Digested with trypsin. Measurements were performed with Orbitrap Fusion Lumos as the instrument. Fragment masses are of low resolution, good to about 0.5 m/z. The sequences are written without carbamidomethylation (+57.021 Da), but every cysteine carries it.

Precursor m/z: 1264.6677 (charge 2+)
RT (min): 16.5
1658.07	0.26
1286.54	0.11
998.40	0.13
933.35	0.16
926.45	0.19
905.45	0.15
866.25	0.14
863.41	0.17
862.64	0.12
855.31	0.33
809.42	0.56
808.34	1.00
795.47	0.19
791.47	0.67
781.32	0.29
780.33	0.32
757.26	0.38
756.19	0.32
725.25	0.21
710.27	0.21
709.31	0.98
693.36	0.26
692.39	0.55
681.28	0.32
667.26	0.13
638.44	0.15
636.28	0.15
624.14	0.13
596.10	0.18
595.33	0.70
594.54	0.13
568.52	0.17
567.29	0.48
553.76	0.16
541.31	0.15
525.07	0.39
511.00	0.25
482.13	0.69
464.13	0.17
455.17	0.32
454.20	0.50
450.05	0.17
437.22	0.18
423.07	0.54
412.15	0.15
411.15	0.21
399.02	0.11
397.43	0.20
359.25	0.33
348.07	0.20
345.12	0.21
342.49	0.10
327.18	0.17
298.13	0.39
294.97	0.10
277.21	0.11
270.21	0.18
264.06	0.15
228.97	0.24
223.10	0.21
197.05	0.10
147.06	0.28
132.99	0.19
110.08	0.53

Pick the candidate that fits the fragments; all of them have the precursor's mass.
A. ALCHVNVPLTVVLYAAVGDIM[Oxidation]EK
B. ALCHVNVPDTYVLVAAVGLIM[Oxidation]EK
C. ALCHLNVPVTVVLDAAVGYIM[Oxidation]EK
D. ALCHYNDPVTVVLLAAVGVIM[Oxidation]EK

Answer: C

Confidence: 0.99
What each peak is:
110.08 → H immonium
147.06 → y1
327.18 → b3-H2O
345.12 → b3
423.07 → y3
454.20 → a4
464.13 → b4-H2O
482.13 → b4
595.33 → b5
681.28 → a6 or y5-H2O
709.31 → b6
710.27 → b6 isotope
756.19 → y6
780.33 → a7
808.34 → b7
809.42 → b7 isotope
855.31 → y7
905.45 → b8
926.45 → y8
1286.54 → b12-NH3